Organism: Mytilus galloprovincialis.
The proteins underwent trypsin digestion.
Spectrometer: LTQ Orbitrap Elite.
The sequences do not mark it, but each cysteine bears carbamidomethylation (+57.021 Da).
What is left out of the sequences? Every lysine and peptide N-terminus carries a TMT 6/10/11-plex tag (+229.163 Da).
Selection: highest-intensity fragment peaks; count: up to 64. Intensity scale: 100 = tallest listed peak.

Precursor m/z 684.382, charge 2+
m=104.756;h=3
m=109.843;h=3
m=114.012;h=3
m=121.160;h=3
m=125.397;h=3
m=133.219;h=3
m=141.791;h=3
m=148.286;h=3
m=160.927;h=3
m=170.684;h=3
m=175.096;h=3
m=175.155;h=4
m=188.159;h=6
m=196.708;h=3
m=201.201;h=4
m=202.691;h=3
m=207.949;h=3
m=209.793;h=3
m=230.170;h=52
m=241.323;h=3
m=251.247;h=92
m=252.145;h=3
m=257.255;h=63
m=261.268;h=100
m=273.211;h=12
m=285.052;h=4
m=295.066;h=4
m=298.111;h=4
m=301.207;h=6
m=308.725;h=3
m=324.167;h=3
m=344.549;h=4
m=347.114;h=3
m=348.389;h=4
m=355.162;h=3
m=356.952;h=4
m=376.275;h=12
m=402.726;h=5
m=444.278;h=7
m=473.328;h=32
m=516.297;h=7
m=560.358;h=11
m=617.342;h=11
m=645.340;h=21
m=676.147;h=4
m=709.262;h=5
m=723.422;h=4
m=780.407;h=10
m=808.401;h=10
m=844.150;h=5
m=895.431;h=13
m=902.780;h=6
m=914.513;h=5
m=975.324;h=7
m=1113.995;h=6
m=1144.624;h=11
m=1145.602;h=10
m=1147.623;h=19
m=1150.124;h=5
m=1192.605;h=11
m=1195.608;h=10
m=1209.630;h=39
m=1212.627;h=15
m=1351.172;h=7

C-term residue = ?
Residue: lysine (K).

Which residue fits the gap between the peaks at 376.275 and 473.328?
Delta = 97.053; match: proline (P) (residue mass 97.053).

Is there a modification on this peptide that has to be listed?
Nope.

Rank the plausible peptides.
  AGGTEYSPK: firm

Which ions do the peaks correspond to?
m/z 376.275: y1 +K
m/z 473.328: y2 +P
m/z 560.358: y3 +S
m/z 723.422: y4 +Y
m/z 301.207: b1 +A
m/z 516.297: b4 +GGT
m/z 645.340: b5 +E
m/z 808.401: b6 +Y
m/z 895.431: b7 +S
m/z 273.211: a1
m/z 617.342: a5
m/z 780.407: a6
m/z 230.170: whole tag

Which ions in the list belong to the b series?
b1, b4, b5, b6 and b7.

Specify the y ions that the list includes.
y1, y2, y3 and y4.